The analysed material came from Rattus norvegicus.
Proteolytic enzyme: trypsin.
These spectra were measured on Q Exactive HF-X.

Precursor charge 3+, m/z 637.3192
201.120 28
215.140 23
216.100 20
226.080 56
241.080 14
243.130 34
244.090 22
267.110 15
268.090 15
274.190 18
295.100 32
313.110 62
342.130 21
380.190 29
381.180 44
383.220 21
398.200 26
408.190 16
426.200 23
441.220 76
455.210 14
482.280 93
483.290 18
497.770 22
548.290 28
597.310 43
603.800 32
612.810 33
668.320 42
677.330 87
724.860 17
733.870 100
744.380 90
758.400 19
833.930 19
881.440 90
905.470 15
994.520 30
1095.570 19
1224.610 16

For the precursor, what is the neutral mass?
1908.936 Da. Working: subtract the proton mass 1.00728 from the m/z, then multiply by 3.

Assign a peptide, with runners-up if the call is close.
ENSLLEETLHFDHAVR 99%

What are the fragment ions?
733.870 [y12^2], 482.280 [y4], 744.380 [y6], 881.440 [y7], 677.330 [y11^2], 441.220 [y7^2], 313.110 [b3-H2O], 226.080 [b2-H2O], 597.310 [y5], 668.320 [b6-H2O], 612.810 [y10^2], 603.800 [y10-H2O^2], 994.520 [y8], 548.290 [y9^2], 426.200 [b4-H2O], 215.140 [internal TL], 244.090 [b2], 497.770 [y8^2], 216.100 [a2], 833.930 [y14^2], 1095.570 [y9], 274.190 [y2], 724.860 [y12-H2O^2], 1224.610 [y10]

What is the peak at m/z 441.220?
m/z 441.220 is labelled y7^2, which refers to the last 7 residues (HFDHAVR), charge 2+.

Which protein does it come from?
U3 small nucleolar ribonucleoprotein protein MPP10 (Mphosph10, A6JBL1), residues 393 to 408.

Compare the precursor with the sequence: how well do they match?
Using the theoretical m/z of 637.3183, one obtains an error of +1.5 ppm.

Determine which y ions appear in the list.
y2, y4, y5, y6, y7, y8, y9, y10, y11, y12 and y14.